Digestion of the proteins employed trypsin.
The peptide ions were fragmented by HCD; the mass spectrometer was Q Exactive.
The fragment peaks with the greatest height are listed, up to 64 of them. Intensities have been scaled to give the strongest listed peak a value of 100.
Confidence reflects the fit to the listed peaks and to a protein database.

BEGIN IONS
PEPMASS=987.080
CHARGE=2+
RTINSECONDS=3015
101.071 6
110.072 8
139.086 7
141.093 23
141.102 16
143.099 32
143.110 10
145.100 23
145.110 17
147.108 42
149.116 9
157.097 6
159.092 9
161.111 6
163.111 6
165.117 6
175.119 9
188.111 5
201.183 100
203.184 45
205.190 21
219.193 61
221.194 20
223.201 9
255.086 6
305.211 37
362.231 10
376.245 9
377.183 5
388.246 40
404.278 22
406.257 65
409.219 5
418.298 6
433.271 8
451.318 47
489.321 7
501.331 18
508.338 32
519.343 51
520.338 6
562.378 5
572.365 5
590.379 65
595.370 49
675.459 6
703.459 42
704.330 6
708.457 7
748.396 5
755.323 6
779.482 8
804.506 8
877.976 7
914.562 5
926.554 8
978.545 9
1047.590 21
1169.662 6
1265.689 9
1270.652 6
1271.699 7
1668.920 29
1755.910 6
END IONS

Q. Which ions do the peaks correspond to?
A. 451.318 (y1 +K[iTRAQ8plex]) | 508.338 (y2 +G) | 595.370 (y3 +S) | 708.457 (y4 +I) | 779.482 (y5 +A) | 926.554 (y6 +F) | 1169.662 (y8 +QD) | 406.257 (b1 +[iTRAQ8plex]-T) | 519.343 (b2 +I) | 590.379 (b3 +A) | 703.459 (b4 +I) | 804.506 (b5 +T) | 1047.590 (b7 +QD) | 1265.689 (b9 +FA) | 501.331 (b2-H2O) | 572.365 (b3-H2O) | 914.562 (b6-H2O) | 562.378 (a3) | 978.545 (prec-NH3++) | 101.071 (Imm-Q) | 305.211 (intact tag)

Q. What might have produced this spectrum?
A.
1) [iTRAQ8plex]-TIAITQDFAISGK[iTRAQ8plex] | high, 99%